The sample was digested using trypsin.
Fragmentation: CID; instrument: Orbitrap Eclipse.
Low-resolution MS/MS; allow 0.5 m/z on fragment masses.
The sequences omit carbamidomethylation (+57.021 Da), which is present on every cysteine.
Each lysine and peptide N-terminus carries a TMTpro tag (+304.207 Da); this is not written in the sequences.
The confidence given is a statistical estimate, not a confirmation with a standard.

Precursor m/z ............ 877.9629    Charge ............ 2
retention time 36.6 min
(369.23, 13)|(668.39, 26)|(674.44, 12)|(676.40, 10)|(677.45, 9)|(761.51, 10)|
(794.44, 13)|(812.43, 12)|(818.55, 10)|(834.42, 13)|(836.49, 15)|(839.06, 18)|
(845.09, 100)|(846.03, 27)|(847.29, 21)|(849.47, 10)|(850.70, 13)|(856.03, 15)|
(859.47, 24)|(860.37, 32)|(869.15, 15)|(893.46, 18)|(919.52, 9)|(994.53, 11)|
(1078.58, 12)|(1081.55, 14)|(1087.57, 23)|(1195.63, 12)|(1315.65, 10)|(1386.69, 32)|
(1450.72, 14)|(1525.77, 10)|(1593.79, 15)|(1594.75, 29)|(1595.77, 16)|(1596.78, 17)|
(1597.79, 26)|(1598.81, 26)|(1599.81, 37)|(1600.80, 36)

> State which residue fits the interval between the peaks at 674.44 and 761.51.
A difference of 87.07 is observed; it matches serine (S), residue mass 87.03.

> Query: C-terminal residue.
Arginine [R].

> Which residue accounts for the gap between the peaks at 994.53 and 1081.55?
A residue mass of 87.03, that of serine (S), matches the observed gap of 87.02.

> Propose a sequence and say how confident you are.
PGTNSTGPAPMAPPR
Probability correct: 99%

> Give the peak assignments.
y_3 at 369.23, y_6 at 668.39, b_4 at 674.44, b_5 at 761.51, a_6 at 834.42, y_8 at 836.49, precursor-H2O++ at 869.15, y_9 at 893.46, b_7 at 919.52, y_10 at 994.53, y_11 at 1081.55, b_9 at 1087.57, y_12 at 1195.63, b_11 at 1315.65, b_12 at 1386.69

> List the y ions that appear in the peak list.
y3, y6, y8, y9, y10, y11 and y12.